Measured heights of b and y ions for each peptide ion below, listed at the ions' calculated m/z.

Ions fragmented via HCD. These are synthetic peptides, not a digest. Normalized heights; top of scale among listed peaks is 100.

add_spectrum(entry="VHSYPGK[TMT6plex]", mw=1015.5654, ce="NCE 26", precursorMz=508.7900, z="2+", peak_mz=[237.135, 324.167, 433.297, 459.256, 487.230, 530.350, 693.413, 780.445], rel_int=[76, 30, 7, 36, 20, 100, 34, 82], ann=["b(2)", "b(3)", "y(2)", "y(6)^2", "b(4)", "y(3)", "y(4)", "y(5)"])

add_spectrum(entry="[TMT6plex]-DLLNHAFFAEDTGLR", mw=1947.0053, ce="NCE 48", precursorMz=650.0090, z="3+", peak_mz=[175.119, 288.203, 345.197, 411.737, 446.272, 458.281, 561.299, 571.365, 685.408, 690.342, 761.379, 908.447, 1055.516], rel_int=[45, 3, 85, 24, 61, 85, 6, 64, 100, 3, 6, 6, 6], ann=["y(1)", "y(2)", "b(1)", "b(5)^2", "y(4)", "b(2)", "y(5)", "b(3)", "b(4)", "y(6)", "y(7)", "y(8)", "y(9)"])

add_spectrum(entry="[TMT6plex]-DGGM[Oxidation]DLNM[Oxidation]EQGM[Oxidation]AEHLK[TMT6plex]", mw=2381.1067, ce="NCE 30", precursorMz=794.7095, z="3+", peak_mz=[313.713, 345.197, 376.276, 378.234, 413.753, 487.271, 489.360, 515.781, 579.811, 606.275, 626.419, 644.332, 721.302, 755.461, 774.871, 826.498, 831.413, 834.386, 947.384, 948.429, 973.534, 1030.555, 1095.465, 1224.507], rel_int=[56, 25, 100, 12, 19, 12, 88, 31, 19, 6, 81, 12, 56, 44, 6, 44, 12, 31, 6, 31, 6, 19, 6, 12], ann=["y(3)^2", "b(1)", "y(1)", "y(4)^2", "y(5)^2", "y(6)^2", "y(2)", "y(7)^2", "y(8)^2", "b(4)", "y(3)", "y(9)^2", "b(5)", "y(4)", "y(11)^2", "y(5)", "y(12)^2", "b(6)", "b(15)^2", "b(7)", "y(6)", "y(7)", "b(8)", "b(9)"])

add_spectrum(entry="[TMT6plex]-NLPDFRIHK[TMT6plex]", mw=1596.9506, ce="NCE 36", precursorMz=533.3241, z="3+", peak_mz=[257.171, 313.713, 344.213, 376.276, 457.297, 465.298, 486.777, 513.335, 571.338, 611.848, 626.419, 627.880, 669.377], rel_int=[5, 1, 9, 11, 16, 100, 4, 9, 2, 2, 6, 2, 50], ann=["y(2)^2", "y(3)^2", "b(1)", "y(1)", "b(2)", "y(5)^2", "b(6)^2", "y(2)", "y(7)^2", "b(8)^2", "y(3)", "y(8)^2", "b(4)"])

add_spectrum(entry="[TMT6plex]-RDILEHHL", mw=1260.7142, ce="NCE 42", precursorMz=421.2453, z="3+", peak_mz=[132.102, 193.639, 251.153, 269.161, 307.695, 364.237, 386.271, 406.220, 428.758, 497.288, 501.298, 614.382, 727.466, 856.509], rel_int=[9, 12, 100, 38, 23, 25, 13, 3, 63, 7, 33, 17, 20, 36], ann=["y(1)", "b(1)^2", "b(2)^2", "y(2)", "b(3)^2", "b(4)^2", "b(1)", "y(3)", "b(5)^2", "b(6)^2", "b(2)", "b(3)", "b(4)", "b(5)"])

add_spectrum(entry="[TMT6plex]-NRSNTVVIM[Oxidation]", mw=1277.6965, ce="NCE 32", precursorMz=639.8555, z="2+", peak_mz=[166.053, 279.137, 351.198, 378.206, 401.722, 451.256, 500.790, 557.333, 802.437, 901.505, 1000.574, 1113.658], rel_int=[23, 18, 1, 2, 8, 33, 100, 61, 3, 16, 33, 8], ann=["y(1)", "y(2)", "b(4)^2", "y(3)", "b(5)^2", "b(6)^2", "b(7)^2", "b(8)^2", "b(5)", "b(6)", "b(7)", "b(8)"])

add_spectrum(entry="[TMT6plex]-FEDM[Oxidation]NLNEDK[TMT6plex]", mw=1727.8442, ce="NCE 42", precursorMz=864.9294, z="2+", peak_mz=[376.276, 377.239, 491.303, 506.281, 620.345, 621.308, 734.388, 847.472, 882.386, 961.515], rel_int=[100, 37, 22, 29, 11, 72, 13, 6, 2, 5], ann=["y(1)", "b(1)", "y(2)", "b(2)", "y(3)", "b(3)", "y(4)", "y(5)", "b(5)", "y(6)"])

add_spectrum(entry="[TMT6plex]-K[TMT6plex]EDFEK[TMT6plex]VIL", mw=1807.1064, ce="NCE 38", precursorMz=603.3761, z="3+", peak_mz=[132.102, 245.186, 294.218, 344.254, 358.739, 416.252, 489.787, 554.308, 587.428, 701.512, 716.471, 732.937, 782.471, 830.555, 831.498, 977.623, 1092.650, 1107.609, 1221.693], rel_int=[1, 3, 7, 3, 13, 100, 5, 14, 2, 7, 1, 4, 2, 3, 5, 11, 2, 2, 1], ann=["y(1)", "y(2)", "b(1)^2", "y(3)", "b(2)^2", "b(3)^2", "b(4)^2", "b(5)^2", "b(1)", "y(4)", "b(2)", "b(6)^2", "b(7)^2", "y(5)", "b(3)", "y(6)", "y(7)", "b(5)", "y(8)"])

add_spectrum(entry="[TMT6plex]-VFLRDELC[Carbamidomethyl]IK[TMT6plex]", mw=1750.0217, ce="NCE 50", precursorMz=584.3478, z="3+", peak_mz=[329.239, 373.250, 376.276, 430.763, 476.307, 489.360, 495.285, 551.827, 589.391, 649.390, 745.492, 762.474, 860.519, 891.517, 989.562, 1006.544, 1102.646, 1422.798], rel_int=[96, 7, 82, 18, 100, 33, 14, 3, 39, 29, 4, 8, 6, 4, 7, 5, 2, 2], ann=["b(1)", "b(4)^2", "y(1)", "b(5)^2", "b(2)", "y(2)", "b(6)^2", "b(7)^2", "b(3)", "y(3)", "b(4)", "y(4)", "b(5)", "y(5)", "b(6)", "y(6)", "b(7)", "y(9)"])